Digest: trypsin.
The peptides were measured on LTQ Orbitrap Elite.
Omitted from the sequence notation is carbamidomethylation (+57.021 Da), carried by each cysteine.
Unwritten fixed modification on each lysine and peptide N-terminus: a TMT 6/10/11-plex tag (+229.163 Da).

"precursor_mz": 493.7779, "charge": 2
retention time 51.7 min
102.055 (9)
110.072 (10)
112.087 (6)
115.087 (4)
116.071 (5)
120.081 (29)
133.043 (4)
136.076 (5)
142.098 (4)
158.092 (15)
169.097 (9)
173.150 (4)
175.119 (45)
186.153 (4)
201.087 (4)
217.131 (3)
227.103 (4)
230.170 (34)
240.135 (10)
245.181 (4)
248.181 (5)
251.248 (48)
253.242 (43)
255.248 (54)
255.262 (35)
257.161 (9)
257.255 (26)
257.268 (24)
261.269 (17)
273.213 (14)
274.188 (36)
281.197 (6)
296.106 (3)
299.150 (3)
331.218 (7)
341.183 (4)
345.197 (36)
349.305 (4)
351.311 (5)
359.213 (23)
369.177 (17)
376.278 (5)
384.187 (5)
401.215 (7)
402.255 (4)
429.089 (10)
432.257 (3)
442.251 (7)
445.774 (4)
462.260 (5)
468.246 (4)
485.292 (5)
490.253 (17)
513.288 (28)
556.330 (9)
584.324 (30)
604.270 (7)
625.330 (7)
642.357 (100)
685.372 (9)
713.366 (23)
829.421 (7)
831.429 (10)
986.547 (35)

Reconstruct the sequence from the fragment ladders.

The 2+ precursor at m/z 493.7779 corresponds to a neutral mass of 985.541 Da.

y series, C-terminal residue first, counted from water plus a proton (19.018):
y1 175.119: +156.101 = R
y2 274.188: +99.069 = V
y ion 642.357: +368.169 = unidentified residues
Last y -> MH+ (whole peptide): 344.19 = D with the terminal +229.16

With a proton (1.007) as the starting point, the b ladder from the N-terminus reads:
b1 345.197: +344.190 = D with the terminal +229.16
b2 442.251: +97.054 = P
b3 513.288: +71.037 = A
b4 584.324: +71.036 = A
b5 713.366: +129.042 = E
What is left from the last b ion to MH+ less water: 255.17 = a gap that may be R + V (this step gives no order)

The peptide in the match is DPAAEVR, at 985.540 Da by calculation.

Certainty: 95%
Matched peaks:
y6 642.36
y1 175.12
b1 345.20
y2 274.19
precursor 986.55
tag ion 230.17
b4 584.32
b3 513.29
b5 713.37
internal PAAE 369.18
y1-17 158.09
internal PAA 240.14
a4 556.33
a5 685.37
y2-17 257.16
E immonium 102.06
y6-17 625.33
b2 442.25
R-17 immonium 112.09
a3 485.29
internal PAAEV 468.25